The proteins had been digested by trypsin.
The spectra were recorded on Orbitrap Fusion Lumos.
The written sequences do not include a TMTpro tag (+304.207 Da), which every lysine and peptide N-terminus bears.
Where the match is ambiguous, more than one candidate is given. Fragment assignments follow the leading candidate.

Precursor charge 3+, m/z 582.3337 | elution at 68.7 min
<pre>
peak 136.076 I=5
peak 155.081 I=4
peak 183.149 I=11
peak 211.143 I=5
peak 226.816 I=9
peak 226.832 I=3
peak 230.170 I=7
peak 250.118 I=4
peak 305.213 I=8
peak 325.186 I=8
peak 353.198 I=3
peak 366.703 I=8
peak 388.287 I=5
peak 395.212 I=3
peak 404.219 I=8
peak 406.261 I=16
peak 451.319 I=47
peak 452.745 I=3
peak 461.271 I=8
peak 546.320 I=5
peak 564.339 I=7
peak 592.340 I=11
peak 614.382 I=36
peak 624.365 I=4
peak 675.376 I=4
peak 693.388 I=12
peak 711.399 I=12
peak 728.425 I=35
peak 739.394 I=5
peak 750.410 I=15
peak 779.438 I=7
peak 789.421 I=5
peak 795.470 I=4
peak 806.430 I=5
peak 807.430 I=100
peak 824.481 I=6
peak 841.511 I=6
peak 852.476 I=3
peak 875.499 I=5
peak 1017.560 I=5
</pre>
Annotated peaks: 451.319 is y1 +K; 614.382 is y2 +Y; 728.425 is y3 +N; 841.511 is y4 +L; 406.261 is b1 +T; 592.340 is b2 +W; 693.388 is b3 +T; 750.410 is b4 +G; 807.430 is b5 +G; 1017.560 is b7 +PL; 711.399 is y3-NH3; 824.481 is y4-NH3; 461.271 is y5-NH3^2+; 675.376 is b3-H2O; 789.421 is b5-H2O; 779.438 is a5; 155.081 is int(GP); 183.149 is int(PL-CO); 211.143 is int(PL); 325.186 is int(PLN); 136.076 is immonium Y; 305.213 is tag ion
Plausible peptides:
1) TWTGGPLNYK: 99%
Mods: only the fixed ones
Monoisotopic mass: 1743.9805 Da
Error: -0.7 ppm
Intensity explained: 80%
Bond coverage: 9 of 9
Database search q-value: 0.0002
Precursor neutral mass: 1743.979 Da
Order not fixed by the main ion series: none